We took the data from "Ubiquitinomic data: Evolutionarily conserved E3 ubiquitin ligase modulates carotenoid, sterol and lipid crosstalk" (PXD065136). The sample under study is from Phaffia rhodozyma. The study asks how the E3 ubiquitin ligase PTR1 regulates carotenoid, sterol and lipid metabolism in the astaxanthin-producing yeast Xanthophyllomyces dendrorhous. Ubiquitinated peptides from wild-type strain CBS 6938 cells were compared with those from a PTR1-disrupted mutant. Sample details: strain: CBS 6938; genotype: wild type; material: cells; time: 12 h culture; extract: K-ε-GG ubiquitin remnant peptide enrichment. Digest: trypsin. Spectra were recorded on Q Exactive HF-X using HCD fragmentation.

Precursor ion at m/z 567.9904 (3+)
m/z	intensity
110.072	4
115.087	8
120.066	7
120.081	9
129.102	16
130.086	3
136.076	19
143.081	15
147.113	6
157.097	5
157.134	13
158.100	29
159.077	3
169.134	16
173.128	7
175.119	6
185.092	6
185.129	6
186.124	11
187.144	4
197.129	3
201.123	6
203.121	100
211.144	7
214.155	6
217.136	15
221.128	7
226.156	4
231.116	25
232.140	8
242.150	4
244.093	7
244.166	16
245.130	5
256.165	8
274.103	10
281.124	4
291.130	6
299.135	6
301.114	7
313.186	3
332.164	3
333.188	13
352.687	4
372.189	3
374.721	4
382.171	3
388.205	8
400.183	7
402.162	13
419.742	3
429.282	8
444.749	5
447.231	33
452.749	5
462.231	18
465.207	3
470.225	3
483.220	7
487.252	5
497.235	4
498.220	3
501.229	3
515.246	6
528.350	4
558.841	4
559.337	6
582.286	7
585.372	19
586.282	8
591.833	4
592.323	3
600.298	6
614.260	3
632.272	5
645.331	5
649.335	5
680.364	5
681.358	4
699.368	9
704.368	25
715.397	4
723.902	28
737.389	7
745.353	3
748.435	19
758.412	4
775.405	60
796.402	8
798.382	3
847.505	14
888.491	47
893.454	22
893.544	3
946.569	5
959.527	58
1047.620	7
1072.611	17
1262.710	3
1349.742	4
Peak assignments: a2 (115.087), y1-H2O (129.102), y1-NH3 (130.086), immonium Y (136.076), b2 (143.081), y1 (147.113), y2-H2O (226.156), y2 (244.166), b3 (256.165), y7²⁺ (374.721), y4 (429.282), y5 (528.350), y6 (585.372), y14²⁺ (723.902), y7 (748.435), y8 (847.505), y9 (946.569), y10 (1047.620), y12 (1262.710), y13 (1349.742)
Putative peptide: AALPSNTTVVYGVGKPK, probability 99%
Monoisotopic mass: 1700.9461 Da | Precursor error: +1.9 ppm | Cleavages seen: 13 of 16 | Protein's organism: Phaffia rhodozyma | Precursor neutral mass: 1700.949 Da | Peptide ends: one end was not made by the enzyme